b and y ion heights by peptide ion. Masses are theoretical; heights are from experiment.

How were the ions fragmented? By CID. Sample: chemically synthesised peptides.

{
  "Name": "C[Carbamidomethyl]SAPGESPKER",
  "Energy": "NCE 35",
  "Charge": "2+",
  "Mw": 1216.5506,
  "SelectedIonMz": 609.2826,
  "peaks": {"1057.53": [2, "y10"], "1043.45": [5, "b10"], "970.50": [7, "y9"], "914.40": [4, "b9"], "899.46": [100, "y8"], "802.41": [17, "y7"], "786.31": [4, "b8"], "745.38": [8, "y6"], "689.26": [5, "b7"], "616.34": [11, "y5"], "602.22": [4, "b6"], "529.31": [21, "y4"], "529.27": [21, "y10 2+"], "473.18": [4, "b5"], "450.23": [38, "y8 2+"], "416.16": [1, "b4"], "401.71": [1, "y7 2+"], "373.20": [9, "y6 2+"], "319.11": [15, "b3"], "248.07": [7, "b2"], "175.12": [2, "y1"]}
}

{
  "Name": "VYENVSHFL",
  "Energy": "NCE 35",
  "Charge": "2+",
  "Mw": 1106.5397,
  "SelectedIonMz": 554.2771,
  "peaks": {"1008.48": [8, "y8"], "976.45": [8, "b8"], "845.42": [100, "y7"], "829.38": [15, "b7"], "716.37": [34, "y6"], "692.33": [4, "b6"], "605.29": [30, "b5"], "602.33": [12, "y5"], "506.22": [10, "b4"], "504.74": [11, "y8 2+"], "503.26": [65, "y4"], "488.73": [23, "b8 2+"], "423.21": [3, "y7 2+"], "416.23": [17, "y3"], "415.20": [2, "b7 2+"], "392.18": [11, "b3"], "301.67": [1, "y5 2+"], "279.17": [9, "y2"], "263.14": [38, "b2"]}
}

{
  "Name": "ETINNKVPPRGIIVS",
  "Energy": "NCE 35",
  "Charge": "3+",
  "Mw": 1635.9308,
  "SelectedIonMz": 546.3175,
  "peaks": {"993.54": [1, "b9"], "937.58": [1, "y9"], "896.48": [1, "b8"], "838.51": [15, "y8"], "799.43": [4, "b7"], "766.45": [100, "b14 2+"], "754.45": [1, "y14 2+"], "741.46": [5, "y7"], "716.92": [53, "b13 2+"], "703.93": [3, "y13 2+"], "700.36": [3, "b6"], "660.38": [3, "b12 2+"], "647.39": [3, "y12 2+"], "644.41": [1, "y6"], "590.36": [4, "y11 2+"], "575.32": [1, "b10 2+"], "572.27": [2, "b5"], "533.34": [1, "y10 2+"], "497.27": [5, "b9 2+"], "488.31": [4, "y5"], "469.30": [4, "y9 2+"], "458.22": [5, "b4"], "448.75": [3, "b8 2+"], "431.29": [5, "y4"], "419.76": [17, "y8 2+"], "400.22": [9, "b7 2+"], "371.23": [1, "y7 2+"], "344.18": [5, "b3"], "318.20": [3, "y3"], "231.10": [3, "b2"], "205.12": [5, "y2"]}
}

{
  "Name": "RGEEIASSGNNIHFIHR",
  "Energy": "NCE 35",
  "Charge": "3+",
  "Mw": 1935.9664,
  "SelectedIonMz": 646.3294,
  "peaks": {"1625.80": [1, "b15"], "1512.72": [1, "b14"], "1465.77": [1, "y13"], "1365.65": [1, "b13"], "1352.68": [1, "y12"], "1281.64": [1, "y11"], "1228.59": [23, "b12"], "1194.61": [2, "y10"], "1115.51": [23, "b11"], "1107.58": [3, "y9"], "1050.56": [3, "y8"], "1001.46": [12, "b10"], "936.52": [6, "y7"], "890.94": [9, "y16 2+"], "887.42": [9, "b9"], "881.93": [35, "b16 2+"], "862.43": [4, "y15 2+"], "830.40": [11, "b8"], "822.47": [14, "y6"], "813.41": [32, "b15 2+"], "797.91": [8, "y14 2+"], "756.86": [24, "b14 2+"], "743.37": [22, "b7"], "733.39": [7, "y13 2+"], "709.39": [100, "y5"], "683.33": [44, "b13 2+"], "676.84": [4, "y12 2+"], "656.34": [21, "b6"], "641.33": [2, "y11 2+"], "614.80": [38, "b12 2+"], "597.81": [16, "y10 2+"], "585.30": [20, "b5"], "572.33": [65, "y4"], "558.26": [22, "b11 2+"], "554.29": [13, "y9 2+"], "525.78": [5, "y8 2+"], "501.24": [6, "b10 2+"], "472.22": [13, "b4"], "468.76": [5, "y7 2+"], "444.21": [4, "b9 2+"], "425.26": [25, "y3"], "411.74": [3, "y6 2+"], "372.19": [3, "b7 2+"], "355.20": [26, "y5 2+"], "343.17": [4, "b3"], "328.67": [3, "b6 2+"], "312.18": [13, "y2"], "293.15": [1, "b5 2+"], "214.13": [1, "b2"], "213.13": [1, "y3 2+"]}
}

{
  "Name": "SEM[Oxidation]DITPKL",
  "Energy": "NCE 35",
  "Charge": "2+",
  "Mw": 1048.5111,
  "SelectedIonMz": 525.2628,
  "peaks": {"918.42": [3, "b8"], "833.44": [43, "y7"], "790.33": [8, "b7"], "693.28": [58, "b6"], "686.41": [21, "y6"], "592.23": [54, "b5"], "571.38": [11, "y5"], "479.14": [20, "b4"], "459.72": [66, "b8 2+"], "458.30": [100, "y4"], "417.23": [19, "y7 2+"], "364.12": [4, "b3"], "357.25": [93, "y3"], "260.20": [14, "y2"], "217.08": [13, "b2"]}
}

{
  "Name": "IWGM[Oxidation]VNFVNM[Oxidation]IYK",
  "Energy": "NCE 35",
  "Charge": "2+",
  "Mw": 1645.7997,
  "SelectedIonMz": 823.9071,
  "peaks": {"1533.72": [1, "y12"], "1500.70": [18, "b12"], "1347.64": [100, "y11"], "1337.64": [20, "b11"], "1290.62": [11, "y10"], "1224.55": [9, "b10"], "1143.59": [45, "y9"], "1077.52": [9, "b9"], "1044.52": [96, "y8"], "963.48": [26, "b8"], "930.48": [50, "y7"], "864.41": [15, "b7"], "783.41": [68, "y6"], "767.37": [60, "y12 2+"], "717.34": [18, "b6"], "684.34": [69, "y5"], "674.33": [28, "y11 2+"], "645.81": [2, "y10 2+"], "603.30": [26, "b5"], "572.30": [2, "y9 2+"], "570.30": [12, "y4"], "522.76": [1, "y8 2+"], "504.23": [14, "b4"], "423.26": [8, "y3"], "392.21": [1, "y6 2+"], "357.19": [8, "b3"], "310.18": [12, "y2"], "300.17": [18, "b2"]}
}

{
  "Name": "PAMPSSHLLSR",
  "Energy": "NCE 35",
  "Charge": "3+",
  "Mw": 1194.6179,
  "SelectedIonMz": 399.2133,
  "peaks": {"934.48": [1, "b9"], "896.49": [5, "y8"], "799.44": [2, "y7"], "712.41": [1, "y6"], "708.31": [4, "b7"], "625.38": [3, "y5"], "571.25": [8, "b6"], "549.79": [22, "y10 2+"], "514.27": [59, "y9 2+"], "488.32": [26, "y4"], "484.22": [5, "b5"], "467.74": [8, "b9 2+"], "448.75": [100, "y8 2+"], "411.20": [14, "b8 2+"], "375.24": [87, "y3"], "356.71": [6, "y6 2+"], "354.66": [28, "b7 2+"], "313.19": [15, "y5 2+"], "300.14": [11, "b3"], "262.15": [11, "y2"], "244.66": [3, "y4 2+"], "188.12": [1, "y3 2+"], "175.12": [5, "y1"], "169.10": [28, "b2"]}
}

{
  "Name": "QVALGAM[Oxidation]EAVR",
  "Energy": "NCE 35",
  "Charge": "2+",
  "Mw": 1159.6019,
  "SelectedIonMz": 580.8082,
  "peaks": {"1032.55": [6, "y10"], "986.50": [7, "b10"], "933.48": [52, "y9"], "887.43": [11, "b9"], "862.45": [28, "y8"], "816.39": [4, "b8"], "749.36": [100, "y7"], "692.34": [20, "y6"], "687.35": [4, "b7"], "621.30": [16, "y5"], "540.31": [19, "b6"], "474.27": [59, "y4"], "469.28": [14, "b5"], "467.24": [51, "y9 2+"], "431.73": [34, "y8 2+"], "412.26": [12, "b4"], "375.18": [10, "y7 2+"], "345.22": [8, "y3"], "311.15": [7, "y5 2+"], "299.17": [16, "b3"], "274.19": [12, "y2"], "228.13": [12, "b2"], "175.12": [16, "y1"]}
}

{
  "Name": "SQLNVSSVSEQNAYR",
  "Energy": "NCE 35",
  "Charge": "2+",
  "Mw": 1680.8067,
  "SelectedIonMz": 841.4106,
  "peaks": {"1507.70": [5, "b14"], "1466.72": [6, "y13"], "1353.64": [12, "y12"], "1344.64": [6, "b13"], "1273.60": [4, "b12"], "1239.60": [14, "y11"], "1159.56": [6, "b11"], "1140.53": [95, "y10"], "1053.50": [32, "y9"], "1031.50": [6, "b10"], "966.46": [20, "y8"], "902.46": [4, "b9"], "867.40": [100, "y7"], "815.43": [28, "b8"], "780.36": [33, "y6"], "733.87": [13, "y13 2+"], "716.36": [6, "b7"], "677.32": [1, "y12 2+"], "651.32": [19, "y5"], "629.33": [8, "b6"], "620.30": [1, "y11 2+"], "542.29": [31, "b5"], "527.25": [1, "y9 2+"], "523.26": [15, "y4"], "483.74": [1, "y8 2+"], "443.22": [5, "b4"], "409.22": [6, "y3"], "338.18": [10, "y2"], "329.18": [4, "b3"]}
}

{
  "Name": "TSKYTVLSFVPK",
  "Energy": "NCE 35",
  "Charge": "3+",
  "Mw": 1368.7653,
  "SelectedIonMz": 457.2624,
  "peaks": {"1126.61": [1, "b10"], "1053.60": [1, "y9"], "1027.55": [1, "b9"], "880.48": [1, "b8"], "793.45": [11, "b7"], "789.49": [1, "y7"], "690.42": [63, "y6"], "680.36": [64, "b6"], "634.87": [5, "y11 2+"], "612.34": [2, "b11 2+"], "591.35": [9, "y10 2+"], "581.29": [12, "b5"], "577.33": [100, "y5"], "563.81": [9, "b10 2+"], "527.30": [1, "y9 2+"], "514.28": [3, "b9 2+"], "490.30": [30, "y4"], "480.25": [1, "b4"], "445.77": [29, "y8 2+"], "440.74": [17, "b8 2+"], "397.23": [56, "b7 2+"], "395.25": [3, "y7 2+"], "345.71": [79, "y6 2+"], "343.23": [13, "y3"], "340.68": [40, "b6 2+"], "317.18": [4, "b3"], "291.15": [3, "b5 2+"], "289.17": [21, "y5 2+"], "245.65": [2, "y4 2+"], "244.17": [11, "y2"], "189.09": [2, "b2"], "172.12": [1, "y3 2+"], "159.09": [1, "b3 2+"], "147.11": [1, "y1"]}
}

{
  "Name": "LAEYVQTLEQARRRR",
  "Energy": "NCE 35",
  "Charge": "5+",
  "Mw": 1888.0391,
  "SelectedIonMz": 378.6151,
  "peaks": {"888.48": [1, "y14 2+"], "857.97": [1, "b14 2+"], "805.41": [1, "b7"], "788.44": [1, "y12 2+"], "714.46": [1, "y5"], "704.36": [1, "b6"], "657.38": [1, "y10 2+"], "643.42": [1, "y4"], "593.35": [2, "y9 2+"], "592.66": [1, "y14 3+"], "576.30": [8, "b5"], "572.32": [1, "b14 3+"], "568.98": [1, "y13 3+"], "520.28": [21, "b13 3+"], "487.32": [3, "y3"], "486.28": [1, "y7 2+"], "477.23": [29, "b4"], "471.61": [3, "y11 3+"], "438.59": [96, "y10 3+"], "421.76": [1, "y6 2+"], "395.90": [100, "y9 3+"], "362.22": [12, "y8 3+"], "357.73": [3, "y5 2+"], "331.22": [1, "y2"], "322.21": [2, "y4 2+"], "314.17": [3, "b3"], "281.51": [1, "y6 3+"], "244.16": [1, "y3 2+"], "215.15": [1, "y4 3+"], "185.13": [10, "b2"], "175.12": [3, "y1"], "166.11": [1, "y2 2+"], "163.11": [1, "y3 3+"]}
}

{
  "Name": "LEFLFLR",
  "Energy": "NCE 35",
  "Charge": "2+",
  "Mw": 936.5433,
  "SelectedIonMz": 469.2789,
  "peaks": {"824.47": [5, "y6"], "763.44": [2, "b6"], "695.42": [100, "y5"], "650.35": [2, "b5"], "548.36": [23, "y4"], "503.29": [7, "b4"], "435.27": [21, "y3"], "412.74": [2, "y6 2+"], "390.20": [13, "b3"], "348.22": [4, "y5 2+"], "288.20": [4, "y2"], "243.13": [39, "b2"], "175.12": [3, "y1"]}
}